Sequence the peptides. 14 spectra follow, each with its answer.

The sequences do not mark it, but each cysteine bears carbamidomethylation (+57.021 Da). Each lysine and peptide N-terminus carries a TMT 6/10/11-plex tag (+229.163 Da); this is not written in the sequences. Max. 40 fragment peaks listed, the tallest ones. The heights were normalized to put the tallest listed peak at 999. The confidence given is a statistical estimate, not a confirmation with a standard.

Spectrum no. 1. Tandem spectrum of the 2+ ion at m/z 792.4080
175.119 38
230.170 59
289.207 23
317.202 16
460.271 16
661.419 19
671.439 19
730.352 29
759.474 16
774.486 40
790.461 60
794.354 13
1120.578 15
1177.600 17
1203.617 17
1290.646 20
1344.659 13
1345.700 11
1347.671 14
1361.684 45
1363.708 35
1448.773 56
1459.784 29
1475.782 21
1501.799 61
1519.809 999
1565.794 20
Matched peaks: y1 +R = 175.119, y3 +KE = 661.419, y4 +E = 790.461, y7 +NTD = 1120.578, b1 +S = 317.202, b5 = 794.354, y8-64 = 1203.617, b5-64 = 730.352, b8-64 = 1345.700, a1 = 289.207, whole tag = 230.170
Putative IDs:
#1 SM(ox)NTDEKER [good]
Formula: C58[13C]8H112N16[15N]2O24S; Matched intensity: 17%; Precursor neutral mass: 1582.801 Da; Stretches of unproven order: N3-D5, K7-E8

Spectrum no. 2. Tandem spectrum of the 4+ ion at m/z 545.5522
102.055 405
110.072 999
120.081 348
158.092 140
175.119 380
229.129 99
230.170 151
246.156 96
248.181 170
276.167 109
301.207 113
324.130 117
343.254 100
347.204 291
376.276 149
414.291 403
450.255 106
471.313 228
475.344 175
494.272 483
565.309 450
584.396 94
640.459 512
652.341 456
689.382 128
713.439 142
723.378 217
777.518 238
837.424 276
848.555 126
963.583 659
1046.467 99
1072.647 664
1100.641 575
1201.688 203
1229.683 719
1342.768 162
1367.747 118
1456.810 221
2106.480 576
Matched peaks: y1 +R = 175.119, y2 +A = 246.156, y3 +T = 347.204, y4 +F = 494.272, y5 +A = 565.309, y6 +S = 652.341, y7 +A = 723.378, y8 +N = 837.424, b1 +A = 301.207, b2 +L = 414.291, b4 +IL = 640.459, b5 +H = 777.518, b6 +A = 848.555, b7 +D = 963.583, b8 +H = 1100.641, b9 +E = 1229.683, b10 +L = 1342.768, b11 +N = 1456.810, y1-17 = 158.092, y2-17 = 229.129, a8 = 1072.647, a9 = 1201.688, HAD internal = 324.130, immonium E = 102.055, immonium H = 110.072, immonium F = 120.081, whole tag = 230.170
Putative IDs:
#1 ALILHADHELNASAFTAR [firm]
Formula: C94[13C]4H156N27[15N]O28; Matched intensity: 81%; Precursor neutral mass: 2178.180 Da; Stretches of unproven order: none

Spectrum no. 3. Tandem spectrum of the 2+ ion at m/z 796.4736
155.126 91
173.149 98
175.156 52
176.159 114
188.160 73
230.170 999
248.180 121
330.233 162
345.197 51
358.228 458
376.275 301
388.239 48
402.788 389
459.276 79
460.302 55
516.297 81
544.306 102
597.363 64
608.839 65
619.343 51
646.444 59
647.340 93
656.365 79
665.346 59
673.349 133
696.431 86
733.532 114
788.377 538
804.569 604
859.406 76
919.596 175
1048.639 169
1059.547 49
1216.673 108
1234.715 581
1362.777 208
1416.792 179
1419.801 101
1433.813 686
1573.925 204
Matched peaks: y1 +K = 376.275, y2 +K = 733.532, y3 +A = 804.569, y4 +D = 919.596, y4^2 = 460.302, y5 +E = 1048.639, y6 +W = 1234.715, b1 +Q = 358.228, b2 +W = 544.306, b3 +E = 673.349, b4 +D = 788.377, b5 +A = 859.406, b6 +K = 1216.673, b6^2 = 608.839, a1 = 330.233, whole tag = 230.170
Putative IDs:
#1 QWEDAKK [firm]
Formula: C64[13C]12H121N14[15N]3O19; Matched intensity: 60%; Precursor neutral mass: 1590.933 Da; Stretches of unproven order: none

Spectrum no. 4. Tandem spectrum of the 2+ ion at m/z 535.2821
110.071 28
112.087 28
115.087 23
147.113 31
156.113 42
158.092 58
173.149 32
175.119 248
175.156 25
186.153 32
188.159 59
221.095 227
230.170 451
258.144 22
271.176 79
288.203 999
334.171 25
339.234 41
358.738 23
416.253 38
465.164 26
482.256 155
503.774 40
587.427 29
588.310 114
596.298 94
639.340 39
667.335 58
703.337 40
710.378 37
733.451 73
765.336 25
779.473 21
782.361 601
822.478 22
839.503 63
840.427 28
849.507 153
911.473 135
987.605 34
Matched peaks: y1 +R = 175.119, y2 +L = 288.203, y5 +NAD = 588.310, y6 +D = 703.337, b2 +HD = 482.256, b3 +N = 596.298, b4 +A = 667.335, b4^2 = 334.171, b5 +D = 782.361, y1-17 = 158.092, y2-17 = 271.176, b5-17 = 765.336, a1 = 339.234, a4 = 639.340, immonium H = 110.071, immonium R-17 = 112.087, whole tag = 230.170
Putative IDs:
#1 HDNADLR [firm]
Formula: C41[13C]4H73N14[15N]O15; Matched intensity: 72%; Protein: tRNA uridine 5-carboxymethylaminomethyl modification enzyme MnmG (mnmG, P64229); Precursor neutral mass: 1068.550 Da; Stretches of unproven order: none

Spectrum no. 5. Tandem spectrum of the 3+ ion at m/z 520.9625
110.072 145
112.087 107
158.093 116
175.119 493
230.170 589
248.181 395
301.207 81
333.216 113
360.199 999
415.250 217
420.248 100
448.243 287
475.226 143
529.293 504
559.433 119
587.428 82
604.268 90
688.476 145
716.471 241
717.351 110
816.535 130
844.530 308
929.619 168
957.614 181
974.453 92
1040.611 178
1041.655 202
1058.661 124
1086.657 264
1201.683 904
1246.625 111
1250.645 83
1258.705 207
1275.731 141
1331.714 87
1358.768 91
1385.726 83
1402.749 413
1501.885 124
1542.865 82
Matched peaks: y1 +R = 175.119, y3 +GQ = 360.199, y4 +D = 475.226, y5 +E = 604.268, y6 +L = 717.351, y8 +EQ = 974.453, b1 +K = 587.428, b2 +E = 716.471, b3 +Q = 844.530, b4 +L = 957.614, b5 +E = 1086.657, b6 +D = 1201.683, b7 +G = 1258.705, y1-17 = 158.093, a1 = 559.433, a2 = 688.476, a3 = 816.535, a4 = 929.619, a5 = 1058.661, immonium R-17 = 112.087, whole tag = 230.170
Putative IDs:
#1 KEQLEDGQR [firm]
Formula: C60[13C]8H115N17[15N]2O22; Matched intensity: 62%; Precursor neutral mass: 1559.866 Da; Stretches of unproven order: none

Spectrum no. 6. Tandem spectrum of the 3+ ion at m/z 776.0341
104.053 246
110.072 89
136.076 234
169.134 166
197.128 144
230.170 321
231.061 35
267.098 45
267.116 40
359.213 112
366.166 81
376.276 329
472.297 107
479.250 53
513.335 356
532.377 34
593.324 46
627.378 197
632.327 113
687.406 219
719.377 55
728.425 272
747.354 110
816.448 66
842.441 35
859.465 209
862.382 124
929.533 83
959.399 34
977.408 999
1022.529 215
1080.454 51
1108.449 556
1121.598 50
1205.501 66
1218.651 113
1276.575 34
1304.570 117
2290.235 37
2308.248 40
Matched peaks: y1 +K = 376.276, y2 +H = 513.335, y3 +N = 627.378, y4 +T = 728.425, y5 +M = 859.465, y6 +Y = 1022.529, y7 +V = 1121.598, y8 +P = 1218.651, b1 +E = 359.213, b2 +L = 472.297, b3 +C = 632.327, b4 +D = 747.354, b5 +D = 862.382, b6 +D = 977.408, b7 +M = 1108.449, b8 +P = 1205.501, b9 +V = 1304.570, y5-17 = 842.441, b6-18 = 959.399, a7 = 1080.454, a9 = 1276.575, PV-28 internal = 169.134, PV internal = 197.128, DD internal = 231.061, immonium M = 104.053, immonium H = 110.072, immonium Y = 136.076, whole tag = 230.170
Putative IDs:
#1 ELCDDDMPVYMTNHK [firm]
Formula: C93[13C]8H158N22[15N]2O32S3; Matched intensity: 87%; Protein: Cytidine deaminase (cdd, W8TT41); Precursor neutral mass: 2325.080 Da; Stretches of unproven order: none

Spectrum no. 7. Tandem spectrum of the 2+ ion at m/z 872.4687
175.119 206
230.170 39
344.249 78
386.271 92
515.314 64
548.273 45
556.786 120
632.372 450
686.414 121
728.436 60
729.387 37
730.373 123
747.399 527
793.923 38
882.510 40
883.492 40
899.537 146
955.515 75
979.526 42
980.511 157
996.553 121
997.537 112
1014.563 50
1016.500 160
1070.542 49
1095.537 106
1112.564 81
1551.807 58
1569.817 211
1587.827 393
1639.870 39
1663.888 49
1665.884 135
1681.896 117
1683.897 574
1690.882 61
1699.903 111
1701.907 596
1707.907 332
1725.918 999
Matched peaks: y1 +R = 175.119, y6 = 632.372, y7 +D = 747.399, y10 +PGD = 1016.500, b1 +R = 386.271, b2 +E = 515.314, b4 +GR = 728.436, b6 +PG = 882.510, b7 +D = 997.537, b8 +D = 1112.564, b8^2 = 556.786, b13 = 1569.817, y7-18 = 729.387, y7-17 = 730.373, b7-18 = 979.526, b7-17 = 980.511, b8-17 = 1095.537, b8-17^2 = 548.273, b13-18 = 1551.807, whole tag = 230.170
Putative IDs:
#1 REGRPGDDATLTAR [firm]
Formula: C68[13C]4H123N24[15N]O25; Matched intensity: 40%; Protein: Polyribonucleotide nucleotidyltransferase (pnp, Q99UJ8); Precursor neutral mass: 1742.923 Da; Stretches of unproven order: G3-R4, P5-G6, A9-A13

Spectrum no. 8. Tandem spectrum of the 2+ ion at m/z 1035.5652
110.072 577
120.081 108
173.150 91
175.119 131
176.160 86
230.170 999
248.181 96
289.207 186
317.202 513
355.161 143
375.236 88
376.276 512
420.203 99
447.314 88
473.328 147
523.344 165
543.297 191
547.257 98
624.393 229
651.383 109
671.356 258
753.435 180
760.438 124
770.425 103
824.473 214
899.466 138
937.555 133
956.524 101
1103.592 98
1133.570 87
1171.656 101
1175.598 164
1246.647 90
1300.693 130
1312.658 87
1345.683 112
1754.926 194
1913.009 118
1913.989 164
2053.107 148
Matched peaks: y1 +K = 376.276, y2 +F = 523.344, y3 +T = 624.393, y4 +E = 753.435, y5 +A = 824.473, y6 +L = 937.555, y8 +SF = 1171.656, y9 +E = 1300.693, b1 +S = 317.202, b3 +PE = 543.297, b4 +Q = 671.356, b5 +V = 770.425, b6 +E = 899.466, b8 +SF = 1133.570, b9 +L = 1246.647, a1 = 289.207, PEQ internal = 355.161, immonium F = 120.081, whole tag = 230.170
Putative IDs:
#1 SPEQVESFLAETFK [firm]
Formula: C89[13C]8H150N18[15N]2O29; Matched intensity: 61%; Precursor neutral mass: 2069.116 Da; Stretches of unproven order: P2-E3, S7-F8

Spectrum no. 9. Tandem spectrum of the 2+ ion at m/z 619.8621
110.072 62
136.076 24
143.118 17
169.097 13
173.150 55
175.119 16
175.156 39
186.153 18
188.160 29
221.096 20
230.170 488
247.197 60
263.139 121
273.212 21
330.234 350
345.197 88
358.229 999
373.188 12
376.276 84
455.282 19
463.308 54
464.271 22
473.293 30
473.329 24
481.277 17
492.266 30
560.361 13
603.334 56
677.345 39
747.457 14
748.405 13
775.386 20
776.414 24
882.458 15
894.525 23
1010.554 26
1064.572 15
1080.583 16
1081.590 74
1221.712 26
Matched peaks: y1 +K = 376.276, y2 +S = 463.308, y5 +QGV = 747.457, y6 +F = 894.525, b1 +D = 345.197, b2 +F = 492.266, b4 +QG = 677.345, b5 +V = 776.414, a2 = 464.271, whole tag = 230.170
Putative IDs:
#1 DFQGVSK [good]
Formula: C50[13C]8H93N11[15N]2O16; Matched intensity: 28%; Protein: Large ribosomal subunit protein uL5 (rplE, Q99S33); Precursor neutral mass: 1237.710 Da; Stretches of unproven order: Q3-G4

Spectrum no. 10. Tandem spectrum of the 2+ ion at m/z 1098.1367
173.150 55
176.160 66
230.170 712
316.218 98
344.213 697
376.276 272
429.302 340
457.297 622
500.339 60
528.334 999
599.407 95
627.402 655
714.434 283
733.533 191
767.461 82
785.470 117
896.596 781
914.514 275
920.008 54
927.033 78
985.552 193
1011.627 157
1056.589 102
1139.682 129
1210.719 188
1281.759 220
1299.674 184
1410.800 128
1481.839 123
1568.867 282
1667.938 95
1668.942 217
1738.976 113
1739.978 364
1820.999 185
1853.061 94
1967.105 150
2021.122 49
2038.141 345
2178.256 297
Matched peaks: y1 +K = 376.276, y2 +K = 733.533, y3 +Y = 896.596, y4 +D = 1011.627, y5 +Q = 1139.682, y6 +A = 1210.719, y7 +A = 1281.759, y8 +E = 1410.800, y9 +A = 1481.839, y10 +S = 1568.867, y11 +V = 1667.938, y12 +A = 1738.976, b1 +N = 344.213, b2 +I = 457.297, b3 +A = 528.334, b4 +V = 627.402, b5 +S = 714.434, b6 +A = 785.470, b7 +E = 914.514, b8 +A = 985.552, b9 +A = 1056.589, b11 +QD = 1299.674, b6-18 = 767.461, a1 = 316.218, a2 = 429.302, a3 = 500.339, a4 = 599.407, whole tag = 230.170
Putative IDs:
#1 NIAVSAEAAQDYKK [firm]
Formula: C89[13C]12H166N21[15N]3O29; Matched intensity: 81%; Protein: Pyruvate kinase (pyk, Q99TG5); Precursor neutral mass: 2194.259 Da; Stretches of unproven order: none

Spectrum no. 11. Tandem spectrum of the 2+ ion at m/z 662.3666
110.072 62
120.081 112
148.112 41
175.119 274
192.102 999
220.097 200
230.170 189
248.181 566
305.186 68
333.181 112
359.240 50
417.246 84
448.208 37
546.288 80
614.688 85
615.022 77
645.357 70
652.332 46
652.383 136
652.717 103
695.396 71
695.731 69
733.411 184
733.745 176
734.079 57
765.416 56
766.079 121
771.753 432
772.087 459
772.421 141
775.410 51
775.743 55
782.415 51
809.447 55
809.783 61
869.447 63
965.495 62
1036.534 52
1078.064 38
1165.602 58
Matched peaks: y1 +R = 175.119, y3 +AL = 359.240, b4 = 652.332, b5 +I = 765.416, b7 +AE = 965.495, b8 +A = 1036.534, whole tag = 230.170
Putative IDs:
#1 MGYAIAEALR [good]
Formula: C56[13C]4H99N14[15N]O16S; Matched intensity: 13%; Precursor neutral mass: 1322.719 Da; Stretches of unproven order: M1-A4, A6-E7

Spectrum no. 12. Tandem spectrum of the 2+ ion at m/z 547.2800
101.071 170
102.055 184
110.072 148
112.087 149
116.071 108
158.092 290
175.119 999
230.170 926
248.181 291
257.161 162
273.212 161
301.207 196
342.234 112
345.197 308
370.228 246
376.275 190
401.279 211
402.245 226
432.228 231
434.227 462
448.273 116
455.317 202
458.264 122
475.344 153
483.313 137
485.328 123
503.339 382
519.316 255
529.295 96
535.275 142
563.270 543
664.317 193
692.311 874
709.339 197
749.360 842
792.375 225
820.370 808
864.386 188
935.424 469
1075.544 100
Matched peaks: y1 +R = 175.119, y3 +QV = 402.245, y6 +SME = 749.360, b1 +D = 345.197, b2 +S = 432.228, b3 +M = 563.270, b4 +E = 692.311, b5 +Q = 820.370, y1-17 = 158.092, y2-17 = 257.161, a3 = 535.275, a4 = 664.317, a5 = 792.375, immonium Q = 101.071, immonium E = 102.055, immonium R-17 = 112.087, whole tag = 230.170
Putative IDs:
#1 DSMEQVR [firm]
Formula: C41[13C]4H77N12[15N]O16S; Matched intensity: 61%; Protein: Glycine--tRNA ligase (glyQS, P67034); Precursor neutral mass: 1092.545 Da; Stretches of unproven order: none

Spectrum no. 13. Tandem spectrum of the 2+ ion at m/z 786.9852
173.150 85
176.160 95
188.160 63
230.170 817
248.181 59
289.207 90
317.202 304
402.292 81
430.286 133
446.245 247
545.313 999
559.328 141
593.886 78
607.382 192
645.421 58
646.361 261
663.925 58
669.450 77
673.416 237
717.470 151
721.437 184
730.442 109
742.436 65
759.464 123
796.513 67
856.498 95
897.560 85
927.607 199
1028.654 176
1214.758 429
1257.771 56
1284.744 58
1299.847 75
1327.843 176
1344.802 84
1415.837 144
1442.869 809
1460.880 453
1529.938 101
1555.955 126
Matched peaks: y4 = 717.470, y6 +PI = 927.607, y7 +T = 1028.654, b1 +S = 317.202, b2 +L = 430.286, b3 +D = 545.313, b4 +T = 646.361, b6 +PI = 856.498, b7^2 +K = 607.382, b8^2 +I = 663.925, b9^2 +D = 721.437, a1 = 289.207, a2 = 402.292, TPIK internal = 669.450, PIKID internal = 796.513, whole tag = 230.170
Putative IDs:
#1 SLDTPIKIDL [firm]
Formula: C66[13C]8H127N13[15N]2O21; Matched intensity: 50%; Precursor neutral mass: 1571.956 Da; Stretches of unproven order: P5-I6

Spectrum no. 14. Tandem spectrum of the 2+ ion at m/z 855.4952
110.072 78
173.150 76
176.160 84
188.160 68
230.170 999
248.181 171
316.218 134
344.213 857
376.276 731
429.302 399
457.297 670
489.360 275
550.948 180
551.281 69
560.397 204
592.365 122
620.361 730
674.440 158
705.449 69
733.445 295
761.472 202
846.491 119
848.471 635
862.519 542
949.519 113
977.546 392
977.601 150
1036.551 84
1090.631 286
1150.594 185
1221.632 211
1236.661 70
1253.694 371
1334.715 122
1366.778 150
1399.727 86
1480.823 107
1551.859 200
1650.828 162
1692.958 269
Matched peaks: y1 +K = 376.276, y2 +L = 489.360, y3 +A = 560.397, y4 +N = 674.440, y5 +S = 761.472, y6 +T = 862.519, y7 +D = 977.546, y8 +I = 1090.631, y9 +Y = 1253.694, y10 +I = 1366.778, b1 +N = 344.213, b2 +I = 457.297, b3 +Y = 620.361, b4 +I = 733.445, b5 +D = 848.471, b6 +T = 949.519, b7 +S = 1036.551, b8 +N = 1150.594, b9 +A = 1221.632, b10 +L = 1334.715, y9-17 = 1236.661, a1 = 316.218, a2 = 429.302, a3 = 592.365, a4 = 705.449, parent-18^2 = 846.491, whole tag = 230.170
Putative IDs:
#1 NIYIDTSNALK [firm]
Formula: C71[13C]8H130N16[15N]2O23; Matched intensity: 84%; Protein: Putative aldehyde dehydrogenase AldA (aldA, Q99X54); Precursor neutral mass: 1708.976 Da; Stretches of unproven order: none

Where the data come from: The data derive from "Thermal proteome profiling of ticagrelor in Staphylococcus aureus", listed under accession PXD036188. The material is from Staphylococcus aureus. Two-dimensional thermal proteome profiling (temperature and ticagrelor concentration) was used to find proteins whose stability or abundance changes when Staphylococcus aureus lysate or live cells are exposed to the antiplatelet drug ticagrelor. This was part of a study of drug combinations in Gram-positive bacteria, where ticagrelor synergised with cationic antibiotics. Protease used: trypsin. Analysis was carried out on Q Exactive.